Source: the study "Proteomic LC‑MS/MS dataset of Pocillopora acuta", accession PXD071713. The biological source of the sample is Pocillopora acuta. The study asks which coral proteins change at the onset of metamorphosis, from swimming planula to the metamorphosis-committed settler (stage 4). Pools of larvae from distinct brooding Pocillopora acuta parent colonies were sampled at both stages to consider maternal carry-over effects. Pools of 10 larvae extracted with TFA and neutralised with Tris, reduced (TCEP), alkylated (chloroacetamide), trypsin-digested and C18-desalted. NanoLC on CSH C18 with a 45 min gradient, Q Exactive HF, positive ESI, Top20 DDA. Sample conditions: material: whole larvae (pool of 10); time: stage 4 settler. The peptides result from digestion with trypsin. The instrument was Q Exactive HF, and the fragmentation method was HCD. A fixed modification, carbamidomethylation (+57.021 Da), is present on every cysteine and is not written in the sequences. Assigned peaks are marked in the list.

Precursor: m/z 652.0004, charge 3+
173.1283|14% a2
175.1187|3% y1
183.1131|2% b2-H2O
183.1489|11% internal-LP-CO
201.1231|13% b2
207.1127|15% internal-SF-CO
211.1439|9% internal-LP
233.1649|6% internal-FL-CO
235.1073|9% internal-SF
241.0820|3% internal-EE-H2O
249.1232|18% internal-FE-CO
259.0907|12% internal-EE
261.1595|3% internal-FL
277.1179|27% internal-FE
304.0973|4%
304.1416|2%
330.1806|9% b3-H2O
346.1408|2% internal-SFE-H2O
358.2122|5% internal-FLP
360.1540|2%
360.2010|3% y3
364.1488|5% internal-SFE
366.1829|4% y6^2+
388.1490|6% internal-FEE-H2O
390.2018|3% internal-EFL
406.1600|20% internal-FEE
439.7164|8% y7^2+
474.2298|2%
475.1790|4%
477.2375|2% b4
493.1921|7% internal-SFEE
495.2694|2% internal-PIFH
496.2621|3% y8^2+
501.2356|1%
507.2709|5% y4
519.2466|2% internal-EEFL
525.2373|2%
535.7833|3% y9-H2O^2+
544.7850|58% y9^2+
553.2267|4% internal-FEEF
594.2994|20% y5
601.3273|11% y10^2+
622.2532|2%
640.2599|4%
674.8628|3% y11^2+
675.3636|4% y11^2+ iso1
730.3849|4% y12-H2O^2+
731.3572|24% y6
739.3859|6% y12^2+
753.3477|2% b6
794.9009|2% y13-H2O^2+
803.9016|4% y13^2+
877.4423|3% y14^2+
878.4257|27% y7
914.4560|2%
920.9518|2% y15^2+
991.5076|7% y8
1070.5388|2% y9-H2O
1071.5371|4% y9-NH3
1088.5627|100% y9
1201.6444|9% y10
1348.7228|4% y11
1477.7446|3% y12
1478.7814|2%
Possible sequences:
- ISFEEFLPIFHSFGQR - 0.99
Mods: none | Chemical formula: C94H132N22O24 | Share of listed intensity explained: 95% | Backbone bonds with an ion: 14 of 15 | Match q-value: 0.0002